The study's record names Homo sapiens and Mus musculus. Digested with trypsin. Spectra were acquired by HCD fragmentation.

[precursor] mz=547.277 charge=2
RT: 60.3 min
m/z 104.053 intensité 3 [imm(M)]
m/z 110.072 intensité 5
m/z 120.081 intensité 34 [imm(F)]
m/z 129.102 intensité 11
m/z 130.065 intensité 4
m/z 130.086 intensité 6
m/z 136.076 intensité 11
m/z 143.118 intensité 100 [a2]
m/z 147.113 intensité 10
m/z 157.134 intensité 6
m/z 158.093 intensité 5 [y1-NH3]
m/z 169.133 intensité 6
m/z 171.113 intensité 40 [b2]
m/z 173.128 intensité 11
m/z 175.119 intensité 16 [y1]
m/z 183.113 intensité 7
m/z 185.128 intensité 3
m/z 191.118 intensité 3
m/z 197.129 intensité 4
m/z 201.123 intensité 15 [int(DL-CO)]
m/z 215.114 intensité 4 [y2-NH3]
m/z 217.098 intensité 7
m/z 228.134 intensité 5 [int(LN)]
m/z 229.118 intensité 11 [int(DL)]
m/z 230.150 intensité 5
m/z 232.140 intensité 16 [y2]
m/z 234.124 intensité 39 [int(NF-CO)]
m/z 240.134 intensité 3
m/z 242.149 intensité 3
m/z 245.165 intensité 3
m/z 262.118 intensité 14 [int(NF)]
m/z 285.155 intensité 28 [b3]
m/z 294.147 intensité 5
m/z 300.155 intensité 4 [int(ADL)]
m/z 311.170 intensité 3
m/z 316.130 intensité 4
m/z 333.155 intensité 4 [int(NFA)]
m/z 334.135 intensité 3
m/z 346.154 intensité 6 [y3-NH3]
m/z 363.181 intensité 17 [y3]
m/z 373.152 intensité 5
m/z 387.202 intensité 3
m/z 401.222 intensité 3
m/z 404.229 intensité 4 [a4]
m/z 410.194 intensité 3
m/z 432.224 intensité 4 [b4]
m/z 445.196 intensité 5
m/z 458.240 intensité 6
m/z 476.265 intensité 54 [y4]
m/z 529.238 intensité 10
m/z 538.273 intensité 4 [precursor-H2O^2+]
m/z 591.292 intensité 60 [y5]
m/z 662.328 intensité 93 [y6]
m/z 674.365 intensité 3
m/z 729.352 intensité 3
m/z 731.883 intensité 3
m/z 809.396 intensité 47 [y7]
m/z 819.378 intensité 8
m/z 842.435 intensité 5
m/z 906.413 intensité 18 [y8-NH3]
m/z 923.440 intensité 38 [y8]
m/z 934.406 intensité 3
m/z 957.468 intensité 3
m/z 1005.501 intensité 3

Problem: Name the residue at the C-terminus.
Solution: That is arginine (R).

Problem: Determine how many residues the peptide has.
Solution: 10 amino acid residues.

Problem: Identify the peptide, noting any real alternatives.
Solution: GLNFADLMGR, probability 99%

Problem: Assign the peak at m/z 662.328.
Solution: It is y6 at m/z 662.328: the last 6 residues (ADLMGR), charge 1+.